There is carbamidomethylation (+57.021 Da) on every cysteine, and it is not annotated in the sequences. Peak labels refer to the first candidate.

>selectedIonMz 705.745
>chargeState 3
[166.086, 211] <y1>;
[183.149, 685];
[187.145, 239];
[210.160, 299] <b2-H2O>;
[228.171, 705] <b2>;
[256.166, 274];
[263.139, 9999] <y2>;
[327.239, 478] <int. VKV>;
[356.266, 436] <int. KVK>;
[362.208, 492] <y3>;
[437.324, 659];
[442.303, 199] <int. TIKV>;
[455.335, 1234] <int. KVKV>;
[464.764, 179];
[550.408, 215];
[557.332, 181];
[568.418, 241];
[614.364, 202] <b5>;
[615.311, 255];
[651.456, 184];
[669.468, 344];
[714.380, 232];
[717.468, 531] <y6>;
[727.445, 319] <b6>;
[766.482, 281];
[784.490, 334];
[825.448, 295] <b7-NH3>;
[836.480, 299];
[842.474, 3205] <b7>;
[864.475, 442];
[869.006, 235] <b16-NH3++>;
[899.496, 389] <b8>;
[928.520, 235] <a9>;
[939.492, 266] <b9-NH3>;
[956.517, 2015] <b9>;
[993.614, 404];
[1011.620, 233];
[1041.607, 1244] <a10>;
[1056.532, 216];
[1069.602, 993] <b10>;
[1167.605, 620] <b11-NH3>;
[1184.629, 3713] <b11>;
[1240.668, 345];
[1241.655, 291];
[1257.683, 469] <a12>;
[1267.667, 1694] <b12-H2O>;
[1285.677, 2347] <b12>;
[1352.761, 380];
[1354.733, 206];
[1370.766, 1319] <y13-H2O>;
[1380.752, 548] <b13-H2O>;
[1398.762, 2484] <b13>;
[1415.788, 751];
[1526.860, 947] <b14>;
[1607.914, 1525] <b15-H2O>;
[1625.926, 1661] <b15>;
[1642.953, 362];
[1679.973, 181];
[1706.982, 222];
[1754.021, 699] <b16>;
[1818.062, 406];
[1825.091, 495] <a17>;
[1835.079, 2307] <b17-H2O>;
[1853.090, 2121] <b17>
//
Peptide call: KVTREIDGGLDTIKVKVPF
ID confidence: 99%
Modifications: none | Formula: C96H163N25O28 | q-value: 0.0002 | Protein: Electron transfer flavoprotein subunit beta (etfb-1, Q9TXI4) | Position in protein: 159-177 | Organism: Caenorhabditis elegans | Observed mass: 2114.213 Da | Peptide ends: one end was not made by the enzyme | Residues the ladder does not order: K1-V2, T3-E5

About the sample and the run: The sample under study is from Caenorhabditis elegans. Conditions of this sample: strain: syp-4::ha(ie29); gfp::cosa-1(meIs8); genotype: HA-tagged SYP-4, GFP-tagged COSA-1; material: meiotic nuclei from germline; time: young adult (48 hours after L1); medium: peptone-enriched nematode growth medium with E. coli OP50; treatment: bait: anti-HA antibody (SYP-4::HA); extract: anti-HA immunoprecipitation, in-gel digestion. Digestion enzyme: chymotrypsin.